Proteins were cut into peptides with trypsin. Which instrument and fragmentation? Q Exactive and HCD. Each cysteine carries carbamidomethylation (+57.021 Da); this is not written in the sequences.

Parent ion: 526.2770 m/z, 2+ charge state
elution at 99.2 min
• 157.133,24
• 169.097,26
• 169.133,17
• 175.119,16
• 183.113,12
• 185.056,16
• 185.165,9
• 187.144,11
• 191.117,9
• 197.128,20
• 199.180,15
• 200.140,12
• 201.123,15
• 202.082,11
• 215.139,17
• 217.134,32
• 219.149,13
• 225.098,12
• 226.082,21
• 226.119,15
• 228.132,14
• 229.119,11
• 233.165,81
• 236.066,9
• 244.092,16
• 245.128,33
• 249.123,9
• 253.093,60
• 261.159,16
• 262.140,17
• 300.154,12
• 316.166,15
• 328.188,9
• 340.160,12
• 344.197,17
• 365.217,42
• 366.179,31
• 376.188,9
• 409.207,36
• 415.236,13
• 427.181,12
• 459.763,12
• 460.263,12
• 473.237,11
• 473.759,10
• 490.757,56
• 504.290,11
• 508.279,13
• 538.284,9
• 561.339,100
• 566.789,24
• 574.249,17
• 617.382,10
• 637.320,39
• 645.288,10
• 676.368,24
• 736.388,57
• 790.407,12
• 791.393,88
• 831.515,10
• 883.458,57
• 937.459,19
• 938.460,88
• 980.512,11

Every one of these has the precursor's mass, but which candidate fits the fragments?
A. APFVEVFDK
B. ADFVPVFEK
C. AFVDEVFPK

A, APFVEVFDK.

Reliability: 0.99
Identified fragments:
| m/z | ion |
|---|---|
| 262.14 | y2 |
| 409.21 | y3 |
| 508.28 | y4 |
| 637.32 | y5 |
| 736.39 | y6 |
| 883.46 | y7 |
| 980.51 | y8 |
| 490.76 | y8^2 |
| 169.10 | b2 |
| 316.17 | b3 |
| 415.24 | b4 |
| 790.41 | b7 |
| 328.19 | internal-VEV |
| 344.20 | internal-PFV |
| 376.19 | internal-FVE |
| 473.24 | internal-PFVE |